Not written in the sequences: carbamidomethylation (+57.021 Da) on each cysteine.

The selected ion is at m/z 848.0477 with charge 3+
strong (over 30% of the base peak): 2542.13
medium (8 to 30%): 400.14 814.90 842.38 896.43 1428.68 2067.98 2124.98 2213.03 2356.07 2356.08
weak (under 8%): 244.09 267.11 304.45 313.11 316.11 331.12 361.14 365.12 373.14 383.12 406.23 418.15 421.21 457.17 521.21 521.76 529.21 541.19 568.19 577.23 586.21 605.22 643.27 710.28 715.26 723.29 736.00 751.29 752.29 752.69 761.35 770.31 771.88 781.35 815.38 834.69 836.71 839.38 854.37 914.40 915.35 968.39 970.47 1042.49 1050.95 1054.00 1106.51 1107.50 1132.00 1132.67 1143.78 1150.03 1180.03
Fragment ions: 406.23 is y4; 1042.49 is y10; 521.76 is y10^2; 1428.68 is y14; 814.90 is y16^2; 896.43 is y17^2; 2067.98 is y19; 2124.98 is y20; 1106.51 is y21^2; 1150.03 is y22^2; 2356.07 is y23; 244.09 is b3; 331.12 is b4; 418.15 is b5; 751.29 is b8; 1054.00 is y20-H2O^2; 313.11 is b4-H2O; 400.14 is b5-H2O; 457.17 is b6-H2O; 586.21 is b7-H2O; 842.38 is parent-NH3^3; 2542.13 is parent; 361.14 is internal-EGSS
Leading candidate: GEGSSGEFYSIAVTN(deam)GHQQADTGTK (fairly high)
PTMs: deamidation on N15
Elemental formula: C106H160N30O43
Theoretical neutral mass: 2541.1256 Da
Precursor error: -1.7 ppm
Intensity explained: 66%
Bonds covered: 10 of 24
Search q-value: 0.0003
From protein: ABC transporter-associated protein SufB (sufB, A0A0H3C9H3)
Measured neutral mass: 2541.121 Da

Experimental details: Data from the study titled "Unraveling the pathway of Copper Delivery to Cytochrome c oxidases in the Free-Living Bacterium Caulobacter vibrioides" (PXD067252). Biological source: Caulobacter vibrioides NA1000. Sample conditions: strain: NA1000; material: whole cells. The enzyme used for digestion was trypsin. The instrument was timsTOF Pro.